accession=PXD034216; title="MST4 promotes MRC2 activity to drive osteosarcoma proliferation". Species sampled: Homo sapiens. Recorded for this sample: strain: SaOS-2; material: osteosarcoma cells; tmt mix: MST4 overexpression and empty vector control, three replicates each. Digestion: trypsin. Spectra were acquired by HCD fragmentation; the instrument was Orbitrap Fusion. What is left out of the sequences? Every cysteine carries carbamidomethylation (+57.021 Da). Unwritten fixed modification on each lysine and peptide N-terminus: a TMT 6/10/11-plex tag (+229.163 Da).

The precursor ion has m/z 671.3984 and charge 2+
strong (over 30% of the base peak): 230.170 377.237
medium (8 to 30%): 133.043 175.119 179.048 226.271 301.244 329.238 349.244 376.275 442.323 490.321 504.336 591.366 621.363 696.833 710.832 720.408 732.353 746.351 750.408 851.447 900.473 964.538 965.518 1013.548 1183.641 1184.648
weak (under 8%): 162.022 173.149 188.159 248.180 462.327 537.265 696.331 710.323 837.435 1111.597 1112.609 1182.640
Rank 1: VIPIQCNIR (probable, 90%)
Modifications: only the fixed ones | Chemical formula: C56[13C]4H105N16[15N]O15S | Precursor error: +1.6 ppm | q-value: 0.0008 | Source protein: Peroxisomal trans-2-enoyl-CoA reductase (PECR, Q9BY49) | Position in protein: 74-82
Assignments:
y1 +R	175.119
y7	900.473
y8 +I	1013.548
b1 +V	329.238
b2 +I	442.323
a1	301.244
imm. C(cam)	133.043
whole tag	230.170